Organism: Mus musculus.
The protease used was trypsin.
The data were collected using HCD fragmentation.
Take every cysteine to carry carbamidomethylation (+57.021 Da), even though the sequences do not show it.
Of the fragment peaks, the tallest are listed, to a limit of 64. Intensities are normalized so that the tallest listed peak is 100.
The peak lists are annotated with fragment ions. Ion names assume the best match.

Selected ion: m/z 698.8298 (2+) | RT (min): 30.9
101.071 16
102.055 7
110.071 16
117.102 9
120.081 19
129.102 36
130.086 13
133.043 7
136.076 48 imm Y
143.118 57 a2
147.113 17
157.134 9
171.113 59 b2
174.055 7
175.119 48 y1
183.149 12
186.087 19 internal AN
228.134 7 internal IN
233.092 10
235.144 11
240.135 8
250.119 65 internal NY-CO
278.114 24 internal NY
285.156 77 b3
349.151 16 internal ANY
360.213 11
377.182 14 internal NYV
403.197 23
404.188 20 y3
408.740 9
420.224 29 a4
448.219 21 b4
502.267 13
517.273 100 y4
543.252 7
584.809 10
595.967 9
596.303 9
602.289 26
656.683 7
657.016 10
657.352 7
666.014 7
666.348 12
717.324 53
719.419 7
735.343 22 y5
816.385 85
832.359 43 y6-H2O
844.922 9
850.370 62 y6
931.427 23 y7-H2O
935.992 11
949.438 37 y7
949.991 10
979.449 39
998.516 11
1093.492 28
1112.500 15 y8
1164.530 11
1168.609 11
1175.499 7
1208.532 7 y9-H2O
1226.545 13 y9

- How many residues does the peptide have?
  Residue count: 11.

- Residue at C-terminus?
  Arginine, written R.

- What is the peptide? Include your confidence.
  VANYVDW[+31.9898]INDR
Probability correct: 90%

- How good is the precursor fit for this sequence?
  Error in ppm: +2.3 (calculated m/z 698.8282).

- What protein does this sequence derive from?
  Hepatocyte growth factor activator serine protease (Hgfac, Q9R098), residues 632 to 642.

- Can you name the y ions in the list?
  y1, y3, y4, y5, y6, y7, y8 and y9.

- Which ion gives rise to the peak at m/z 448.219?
  The peak at m/z 448.219 belongs to b4, i.e. the first 4 residues (VANY), charge 1+.